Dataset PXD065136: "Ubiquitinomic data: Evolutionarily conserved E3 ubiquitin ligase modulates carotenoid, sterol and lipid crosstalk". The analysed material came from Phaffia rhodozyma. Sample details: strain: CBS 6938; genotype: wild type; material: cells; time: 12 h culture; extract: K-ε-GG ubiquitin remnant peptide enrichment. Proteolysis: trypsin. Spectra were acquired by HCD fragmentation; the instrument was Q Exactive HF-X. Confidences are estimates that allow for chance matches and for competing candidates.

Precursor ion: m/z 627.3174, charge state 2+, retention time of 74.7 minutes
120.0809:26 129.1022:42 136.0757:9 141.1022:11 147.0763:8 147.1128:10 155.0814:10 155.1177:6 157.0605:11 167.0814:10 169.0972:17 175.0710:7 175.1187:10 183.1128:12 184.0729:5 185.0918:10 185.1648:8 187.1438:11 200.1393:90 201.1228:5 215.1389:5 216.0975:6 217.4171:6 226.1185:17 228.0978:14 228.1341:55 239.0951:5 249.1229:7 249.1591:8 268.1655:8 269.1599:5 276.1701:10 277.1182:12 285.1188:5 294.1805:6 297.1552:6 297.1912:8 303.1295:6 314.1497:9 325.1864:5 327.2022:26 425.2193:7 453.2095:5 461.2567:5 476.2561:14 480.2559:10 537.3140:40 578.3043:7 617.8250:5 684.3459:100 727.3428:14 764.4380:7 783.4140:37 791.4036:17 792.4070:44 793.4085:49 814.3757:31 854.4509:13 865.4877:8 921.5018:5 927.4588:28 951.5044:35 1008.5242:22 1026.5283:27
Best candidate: SSAGPAVGFFTGR
Est. probability: 99%
Next best: -
Mods: none
Calculated monoisotopic mass: 1252.6200 Da
Error: +0.2 ppm
Intensity explained: 39%
Cleavages seen: 8 of 12
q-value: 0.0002
Organism: Phaffia rhodozyma
Neutral mass: 1252.620 Da
Peaks accounted for:
mz,ion
120.0809,imm F
147.0763,a2
157.0605,b2-H2O
175.0710,b2
175.1187,y1
216.0975,int. SAG
226.1185,int. AGP
228.0978,b3-H2O
228.1341,int. AVG
268.1655,int. PAV
285.1188,b4-H2O
297.1552,int. AGPA
303.1295,b4
325.1864,int. GPAV
453.2095,b6-H2O
476.2561,y9++
480.2559,y4
684.3459,y6
783.4140,y7
854.4509,y8
951.5044,y9
1008.5242,y10